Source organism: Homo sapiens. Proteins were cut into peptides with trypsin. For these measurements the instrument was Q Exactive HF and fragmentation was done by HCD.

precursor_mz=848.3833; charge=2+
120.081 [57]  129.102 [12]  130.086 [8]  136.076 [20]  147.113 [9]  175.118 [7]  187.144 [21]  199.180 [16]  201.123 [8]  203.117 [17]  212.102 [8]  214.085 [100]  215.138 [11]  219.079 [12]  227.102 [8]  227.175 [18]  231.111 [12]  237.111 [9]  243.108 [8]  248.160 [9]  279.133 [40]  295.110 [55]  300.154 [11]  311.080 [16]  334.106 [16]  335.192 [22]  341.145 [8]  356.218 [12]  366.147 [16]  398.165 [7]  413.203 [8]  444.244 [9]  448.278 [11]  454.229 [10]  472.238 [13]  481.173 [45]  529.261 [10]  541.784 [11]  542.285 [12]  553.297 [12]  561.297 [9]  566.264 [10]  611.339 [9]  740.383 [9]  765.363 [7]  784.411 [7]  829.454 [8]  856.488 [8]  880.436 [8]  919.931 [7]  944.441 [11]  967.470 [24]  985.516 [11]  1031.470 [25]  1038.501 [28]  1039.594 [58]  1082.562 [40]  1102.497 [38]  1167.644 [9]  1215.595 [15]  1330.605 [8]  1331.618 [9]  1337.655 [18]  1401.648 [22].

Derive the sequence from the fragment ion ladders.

With a charge of 2+, the precursor at m/z 848.3833 amounts to 1694.752 Da as a neutral molecule.

With water plus a proton (19.018) as the starting point, the y ladder from the C-terminus reads:
y1 147.113: +128.095 = K
y2 248.160: +101.047 = T
y3 335.192: +87.032 = S
y4 448.278: +113.086 = L/I
y5 611.339: +163.061 = Y
y6 740.383: +129.044 = E
y8 944.441: +204.058 = a gap that may be G + M(+15.99) (this step gives no order)
y9 1031.470: +87.029 = S
y10 1102.497: +71.027 = A
y11 1215.595: +113.098 = L/I
y12 1330.605: +115.010 = D
y13 1401.648: +71.043 = A
What remains between the final y ion and the whole peptide (MH+)? 294.11 = a gap that may be F + M(+15.99), or M + Y (this step gives no order)

For the b series, read from the N-terminus and start from a proton (1.007):
b2 295.110: +294.103 = a gap that may be F + M(+15.99), or M + Y (this step gives no order)
b3 366.147: +71.037 = A
b4 481.173: +115.026 = D

Putting the steps together: <gap 294.103>ADLAS<gap 204.058>EYLSTK. This is not a full sequence. Each L may be isoleucine.

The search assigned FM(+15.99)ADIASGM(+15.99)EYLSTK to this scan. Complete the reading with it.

Gap 294.103 -> FM(+15.99) (294.104)
Gap 204.058 -> GM(+15.99) (204.057)
Peptide mass: 1694.753 Da (calculated).

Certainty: 99%
Identified fragments: 147.11 [y1]; 248.16 [y2]; 335.19 [y3]; 448.28 [y4]; 611.34 [y5]; 740.38 [y6]; 944.44 [y8]; 1031.47 [y9]; 1102.50 [y10]; 1215.60 [y11]; 1330.61 [y12]; 1401.65 [y13]; 295.11 [b2]; 366.15 [b3]; 481.17 [b4]; 129.10 [y1-H2O]; 130.09 [y1-NH3]; 880.44 [y8-CH4SO]; 967.47 [y9-CH4SO]; 1038.50 [y10-CH4SO]; 1337.66 [y13-CH4SO]; 231.11 [b2-CH4SO]; 300.15 [internal ADI]; 334.11 [internal M(+15.99)AD]; 120.08 [F immonium]; 136.08 [Y immonium]; 1331.62 [y12 isotope]